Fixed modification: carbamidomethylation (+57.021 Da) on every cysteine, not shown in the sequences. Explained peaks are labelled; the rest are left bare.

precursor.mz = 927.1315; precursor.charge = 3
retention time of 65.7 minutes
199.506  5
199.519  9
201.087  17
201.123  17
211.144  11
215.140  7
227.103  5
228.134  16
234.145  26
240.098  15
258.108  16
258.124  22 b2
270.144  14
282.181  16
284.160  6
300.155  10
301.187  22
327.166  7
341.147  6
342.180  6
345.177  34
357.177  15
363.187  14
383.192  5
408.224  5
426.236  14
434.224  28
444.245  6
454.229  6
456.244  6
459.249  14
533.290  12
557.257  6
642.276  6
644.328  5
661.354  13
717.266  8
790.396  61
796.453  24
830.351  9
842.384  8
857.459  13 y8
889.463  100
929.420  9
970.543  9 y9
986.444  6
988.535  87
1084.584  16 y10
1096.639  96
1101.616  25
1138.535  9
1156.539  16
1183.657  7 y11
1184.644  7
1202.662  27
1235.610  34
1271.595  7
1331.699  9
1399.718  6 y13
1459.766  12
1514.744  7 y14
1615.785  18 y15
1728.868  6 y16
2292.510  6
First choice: WAYSPIMTTLTDDTVNLNSANARPK
Estimated confidence: 0.90
Calculated monoisotopic mass: 2778.3647 Da
Precursor error: +2.9 ppm
Intensity explained: 10%
Bonds covered: 9 of 24
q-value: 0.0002
Protein match: Putative cap binding protein (A0A3Q0KDZ2)
Residues: 753-777

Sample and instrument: Organism(s): Schistosoma mansoni. The sample: material: esophageal fragment; time: adult, 45 days after mouse infection. The protein sample was treated with trypsin for digestion.